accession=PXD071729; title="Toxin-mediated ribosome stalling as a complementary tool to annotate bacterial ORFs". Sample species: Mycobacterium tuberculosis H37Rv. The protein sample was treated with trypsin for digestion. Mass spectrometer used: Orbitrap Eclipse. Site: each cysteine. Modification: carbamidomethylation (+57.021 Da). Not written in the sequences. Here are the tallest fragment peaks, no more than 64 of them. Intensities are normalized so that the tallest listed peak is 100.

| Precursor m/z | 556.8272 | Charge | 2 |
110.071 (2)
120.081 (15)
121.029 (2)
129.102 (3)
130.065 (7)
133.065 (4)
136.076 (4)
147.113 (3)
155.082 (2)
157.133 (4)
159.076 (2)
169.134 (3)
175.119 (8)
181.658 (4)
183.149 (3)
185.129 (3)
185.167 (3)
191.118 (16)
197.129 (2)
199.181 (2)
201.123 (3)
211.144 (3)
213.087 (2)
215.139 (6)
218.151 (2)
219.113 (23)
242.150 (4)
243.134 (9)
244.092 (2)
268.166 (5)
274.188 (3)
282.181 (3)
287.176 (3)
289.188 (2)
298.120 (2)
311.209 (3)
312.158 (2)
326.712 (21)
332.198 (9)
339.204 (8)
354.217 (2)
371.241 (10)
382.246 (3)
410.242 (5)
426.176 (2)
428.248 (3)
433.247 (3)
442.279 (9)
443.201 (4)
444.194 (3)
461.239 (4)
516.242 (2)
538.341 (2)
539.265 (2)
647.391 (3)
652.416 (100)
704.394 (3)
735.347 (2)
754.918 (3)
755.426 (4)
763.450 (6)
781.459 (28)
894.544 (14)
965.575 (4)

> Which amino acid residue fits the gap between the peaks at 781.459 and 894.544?
gap=113.085; residue=leucine or isoleucine (L/I); residue mass=113.084

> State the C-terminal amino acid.
It is arginine (R).

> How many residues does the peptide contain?
Peptide length = 10 residues.

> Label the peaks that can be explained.
imm. F (120.081), int. AI-CO (157.133), int. PV-CO (169.134), y1 (175.119), int. PL-CO (183.149), int. AI (185.129), a2 (191.118), int. PV (197.129), int. PL (211.144), int. IE-CO (215.139), b2 (219.113), int. IE (243.134), int. APV (268.166), y2 (274.188), int. PLA (282.181), y6^2 (326.712), b3 (332.198), y3-NH3 (354.217), y3 (371.241), a4 (433.247), y4 (442.279), b4 (461.239), y5-NH3 (538.341), y6 (652.416), y7-H2O (763.450), y7 (781.459), y8 (894.544), y9 (965.575)

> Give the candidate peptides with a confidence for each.
FAIEPLAPVR 99%